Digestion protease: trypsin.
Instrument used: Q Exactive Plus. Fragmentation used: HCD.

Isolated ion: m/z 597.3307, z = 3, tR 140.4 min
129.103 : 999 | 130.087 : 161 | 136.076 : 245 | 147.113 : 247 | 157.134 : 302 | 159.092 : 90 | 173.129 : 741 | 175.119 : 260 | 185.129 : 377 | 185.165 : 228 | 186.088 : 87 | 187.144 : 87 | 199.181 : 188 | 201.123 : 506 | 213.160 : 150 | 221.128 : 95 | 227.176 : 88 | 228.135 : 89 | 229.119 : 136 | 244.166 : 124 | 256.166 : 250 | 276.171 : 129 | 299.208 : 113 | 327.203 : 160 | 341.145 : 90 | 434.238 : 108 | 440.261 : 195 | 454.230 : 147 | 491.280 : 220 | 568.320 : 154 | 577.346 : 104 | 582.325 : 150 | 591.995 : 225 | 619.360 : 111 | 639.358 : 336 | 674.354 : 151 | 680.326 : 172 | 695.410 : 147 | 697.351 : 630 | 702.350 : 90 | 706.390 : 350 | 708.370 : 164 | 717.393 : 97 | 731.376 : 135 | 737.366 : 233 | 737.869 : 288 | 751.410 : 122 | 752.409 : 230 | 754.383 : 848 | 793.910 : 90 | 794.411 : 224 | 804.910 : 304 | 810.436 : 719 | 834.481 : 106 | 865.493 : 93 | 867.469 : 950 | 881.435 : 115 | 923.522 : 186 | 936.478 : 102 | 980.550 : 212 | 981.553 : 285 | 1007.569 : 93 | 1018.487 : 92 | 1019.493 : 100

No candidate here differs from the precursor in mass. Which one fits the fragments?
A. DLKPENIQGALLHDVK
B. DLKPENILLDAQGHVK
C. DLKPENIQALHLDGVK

Best fit: B

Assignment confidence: 0.99
Explained peaks:
129.103 y1-H2O
867.469 y8
754.383 y7
810.436 b7
697.351 b6
201.123 a2
639.358 y6
147.113 y1
980.550 y9
440.261 y4
923.522 b8
680.326 b6-NH3
130.087 y1-NH3
568.320 y5
454.230 int. PENI
229.119 b2
434.238 y8^2+
717.393 y13^2+
341.145 int. PEN